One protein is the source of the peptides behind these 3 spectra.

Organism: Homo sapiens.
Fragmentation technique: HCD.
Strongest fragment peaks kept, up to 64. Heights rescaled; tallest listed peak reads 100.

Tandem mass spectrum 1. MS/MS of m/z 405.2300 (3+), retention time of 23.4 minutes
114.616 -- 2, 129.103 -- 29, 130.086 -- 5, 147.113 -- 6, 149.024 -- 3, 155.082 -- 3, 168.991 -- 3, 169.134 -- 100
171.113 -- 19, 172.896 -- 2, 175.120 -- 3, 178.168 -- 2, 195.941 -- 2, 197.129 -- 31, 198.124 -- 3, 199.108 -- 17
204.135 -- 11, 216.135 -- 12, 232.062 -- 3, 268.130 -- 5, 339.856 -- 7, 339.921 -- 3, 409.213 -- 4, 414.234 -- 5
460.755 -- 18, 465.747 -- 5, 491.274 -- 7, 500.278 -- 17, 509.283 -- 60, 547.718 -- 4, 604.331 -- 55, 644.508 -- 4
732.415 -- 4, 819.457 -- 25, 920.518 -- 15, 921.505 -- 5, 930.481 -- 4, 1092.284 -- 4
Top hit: PVPTSKPTTTGK (confident)
Peak identities:
114.616 -- 2 (?), 129.103 -- 29 (y1-H2O), 130.086 -- 5 (y1-NH3), 147.113 -- 6 (y1), 149.024 -- 3 (?), 155.082 -- 3 (?), 168.991 -- 3 (?), 169.134 -- 100 (a2)
171.113 -- 19 (internal PT-CO), 172.896 -- 2 (?), 175.120 -- 3 (?), 178.168 -- 2 (?), 195.941 -- 2 (?), 197.129 -- 31 (b2), 198.124 -- 3 (internal SK-H2O), 199.108 -- 17 (internal PT)
204.135 -- 11 (y2), 216.135 -- 12 (internal SK), 232.062 -- 3 (?), 268.130 -- 5 (?), 339.856 -- 7 (y10^3+), 339.921 -- 3 (?), 409.213 -- 4 (?), 414.234 -- 5 (internal PTSK)
460.755 -- 18 (y9^2+), 465.747 -- 5 (?), 491.274 -- 7 (?), 500.278 -- 17 (y10-H2O^2+), 509.283 -- 60 (y10^2+), 547.718 -- 4 (?), 604.331 -- 55 (y6), 644.508 -- 4 (?)
732.415 -- 4 (?), 819.457 -- 25 (y8), 920.518 -- 15 (y9), 921.505 -- 5 (?), 930.481 -- 4 (?), 1092.284 -- 4 (?)

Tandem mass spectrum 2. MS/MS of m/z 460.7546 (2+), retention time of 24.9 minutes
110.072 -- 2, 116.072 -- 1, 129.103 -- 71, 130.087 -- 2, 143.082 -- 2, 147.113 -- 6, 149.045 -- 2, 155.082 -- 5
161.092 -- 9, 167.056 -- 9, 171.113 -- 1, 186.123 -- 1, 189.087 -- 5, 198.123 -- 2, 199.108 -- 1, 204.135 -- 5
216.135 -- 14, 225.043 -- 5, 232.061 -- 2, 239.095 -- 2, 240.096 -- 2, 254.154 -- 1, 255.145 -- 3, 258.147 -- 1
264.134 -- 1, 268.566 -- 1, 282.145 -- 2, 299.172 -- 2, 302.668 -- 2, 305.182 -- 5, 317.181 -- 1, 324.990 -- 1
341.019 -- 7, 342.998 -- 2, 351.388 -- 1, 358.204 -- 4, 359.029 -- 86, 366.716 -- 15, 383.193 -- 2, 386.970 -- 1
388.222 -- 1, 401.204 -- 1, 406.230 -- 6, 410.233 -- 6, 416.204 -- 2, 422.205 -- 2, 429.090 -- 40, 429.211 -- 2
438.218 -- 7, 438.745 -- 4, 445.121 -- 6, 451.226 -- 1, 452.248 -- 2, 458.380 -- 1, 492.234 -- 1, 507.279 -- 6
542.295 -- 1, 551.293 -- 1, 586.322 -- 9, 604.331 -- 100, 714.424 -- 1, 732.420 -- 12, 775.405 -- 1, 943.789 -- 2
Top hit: TSKPTTTGK (confident)
Peak identities:
110.072 -- 2 (?), 116.072 -- 1 (?), 129.103 -- 71 (y1-H2O), 130.087 -- 2 (y1-NH3), 143.082 -- 2 (?), 147.113 -- 6 (y1), 149.045 -- 2 (?), 155.082 -- 5 (?)
161.092 -- 9 (a2), 167.056 -- 9 (?), 171.113 -- 1 (?), 186.123 -- 1 (y2-H2O), 189.087 -- 5 (b2), 198.123 -- 2 (?), 199.108 -- 1 (b4-NH3^2+), 204.135 -- 5 (y2)
216.135 -- 14 (?), 225.043 -- 5 (?), 232.061 -- 2 (?), 239.095 -- 2 (?), 240.096 -- 2 (?), 254.154 -- 1 (?), 255.145 -- 3 (?), 258.147 -- 1 (b5^2+)
264.134 -- 1 (?), 268.566 -- 1 (?), 282.145 -- 2 (?), 299.172 -- 2 (b3-H2O), 302.668 -- 2 (y6^2+), 305.182 -- 5 (y3), 317.181 -- 1 (b3), 324.990 -- 1 (?)
341.019 -- 7 (?), 342.998 -- 2 (?), 351.388 -- 1 (?), 358.204 -- 4 (y7-NH3^2+), 359.029 -- 86 (?), 366.716 -- 15 (y7^2+), 383.193 -- 2 (?), 386.970 -- 1 (?)
388.222 -- 1 (y4-H2O), 401.204 -- 1 (internal PTTT), 406.230 -- 6 (y4), 410.233 -- 6 (y8^2+), 416.204 -- 2 (?), 422.205 -- 2 (?), 429.090 -- 40 (?), 429.211 -- 2 (?)
438.218 -- 7 (?), 438.745 -- 4 (?), 445.121 -- 6 (?), 451.226 -- 1 (?), 452.248 -- 2 (prec-NH3^2+), 458.380 -- 1 (?), 492.234 -- 1 (?), 507.279 -- 6 (y5)
542.295 -- 1 (?), 551.293 -- 1 (?), 586.322 -- 9 (y6-H2O), 604.331 -- 100 (y6), 714.424 -- 1 (?), 732.420 -- 12 (y7), 775.405 -- 1 (?), 943.789 -- 2 (?)

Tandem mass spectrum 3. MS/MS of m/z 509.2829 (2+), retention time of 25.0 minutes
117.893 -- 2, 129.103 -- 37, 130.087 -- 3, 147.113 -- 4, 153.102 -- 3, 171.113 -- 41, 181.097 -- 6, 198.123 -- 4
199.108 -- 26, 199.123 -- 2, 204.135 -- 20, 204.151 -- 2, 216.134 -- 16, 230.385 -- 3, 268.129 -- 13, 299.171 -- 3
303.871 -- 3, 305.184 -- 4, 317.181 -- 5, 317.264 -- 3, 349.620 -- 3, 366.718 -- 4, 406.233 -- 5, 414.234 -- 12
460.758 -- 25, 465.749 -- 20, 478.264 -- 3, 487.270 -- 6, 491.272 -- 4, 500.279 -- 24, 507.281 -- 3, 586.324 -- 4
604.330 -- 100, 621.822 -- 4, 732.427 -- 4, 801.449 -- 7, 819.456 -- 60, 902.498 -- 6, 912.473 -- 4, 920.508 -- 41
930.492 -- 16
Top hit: PTSKPTTTGK (confident)
Peak identities:
117.893 -- 2 (?), 129.103 -- 37 (y1-H2O), 130.087 -- 3 (y1-NH3), 147.113 -- 4 (y1), 153.102 -- 3 (?), 171.113 -- 41 (a2), 181.097 -- 6 (b2-H2O), 198.123 -- 4 (internal SK-H2O)
199.108 -- 26 (b2), 199.123 -- 2 (?), 204.135 -- 20 (y2), 204.151 -- 2 (?), 216.134 -- 16 (internal SK), 230.385 -- 3 (?), 268.129 -- 13 (b3-H2O), 299.171 -- 3 (internal TSK-H2O)
303.871 -- 3 (?), 305.184 -- 4 (y3), 317.181 -- 5 (internal TSK), 317.264 -- 3 (?), 349.620 -- 3 (?), 366.718 -- 4 (y7^2+), 406.233 -- 5 (y4), 414.234 -- 12 (b4)
460.758 -- 25 (y9^2+), 465.749 -- 20 (?), 478.264 -- 3 (?), 487.270 -- 6 (?), 491.272 -- 4 (?), 500.279 -- 24 (prec-H2O^2+), 507.281 -- 3 (y5), 586.324 -- 4 (y6-H2O)
604.330 -- 100 (y6), 621.822 -- 4 (?), 732.427 -- 4 (y7), 801.449 -- 7 (y8-H2O), 819.456 -- 60 (y8), 902.498 -- 6 (y9-H2O), 912.473 -- 4 (?), 920.508 -- 41 (y9)
930.492 -- 16 (?)

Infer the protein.
Interferon lambda-1 (IFNL1, Q8IU54).

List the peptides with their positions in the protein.
PVPTSKPTTTGK (21-32), PTSKPTTTGK (23-32), TSKPTTTGK (24-32).

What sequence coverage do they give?
Covered residues: 12/200 (6%).